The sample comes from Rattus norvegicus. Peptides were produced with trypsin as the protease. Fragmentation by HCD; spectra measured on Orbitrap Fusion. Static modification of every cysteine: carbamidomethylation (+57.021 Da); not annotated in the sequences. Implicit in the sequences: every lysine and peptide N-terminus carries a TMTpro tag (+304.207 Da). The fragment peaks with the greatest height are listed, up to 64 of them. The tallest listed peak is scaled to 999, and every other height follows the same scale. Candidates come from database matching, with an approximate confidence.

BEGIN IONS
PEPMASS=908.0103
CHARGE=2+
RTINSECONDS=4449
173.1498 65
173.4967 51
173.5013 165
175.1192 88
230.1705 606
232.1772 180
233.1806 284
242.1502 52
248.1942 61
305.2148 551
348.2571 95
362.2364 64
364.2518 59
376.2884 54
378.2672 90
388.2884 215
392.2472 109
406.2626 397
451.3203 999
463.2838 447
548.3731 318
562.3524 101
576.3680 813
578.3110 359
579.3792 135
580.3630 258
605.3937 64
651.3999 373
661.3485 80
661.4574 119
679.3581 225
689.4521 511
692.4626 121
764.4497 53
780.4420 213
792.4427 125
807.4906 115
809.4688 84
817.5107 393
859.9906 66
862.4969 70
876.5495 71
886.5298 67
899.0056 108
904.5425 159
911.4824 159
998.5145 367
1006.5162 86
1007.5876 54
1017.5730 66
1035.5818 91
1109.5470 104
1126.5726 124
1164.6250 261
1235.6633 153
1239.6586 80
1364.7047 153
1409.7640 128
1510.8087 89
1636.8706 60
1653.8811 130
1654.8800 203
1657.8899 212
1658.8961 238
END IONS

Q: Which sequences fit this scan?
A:
  TGLLQSMEAEK - 0.99

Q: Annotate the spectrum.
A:
242.1502	internal-LQ
305.2148	tag ion
378.2672	a1
406.2626	b1
451.3203	y1
463.2838	b2
548.3731	a3
562.3524	y2-H2O
576.3680	b3
580.3630	y2
651.3999	y3
661.4574	a4
689.4521	b4
780.4420	y4
817.5107	b5
876.5495	a6
886.5298	b6-H2O
899.0056	prec-H2O++
904.5425	b6
911.4824	y5
998.5145	y6
1007.5876	a7
1017.5730	b7-H2O
1035.5818	b7
1109.5470	y7-NH3
1126.5726	y7
1164.6250	b8
1235.6633	b9
1239.6586	y8
1364.7047	b10
1409.7640	y10

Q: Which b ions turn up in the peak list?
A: b1, b2, b3, b4, b5, b6, b7, b8, b9 and b10.

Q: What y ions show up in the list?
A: y1, y2, y3, y4, y5, y6, y7, y8 and y10.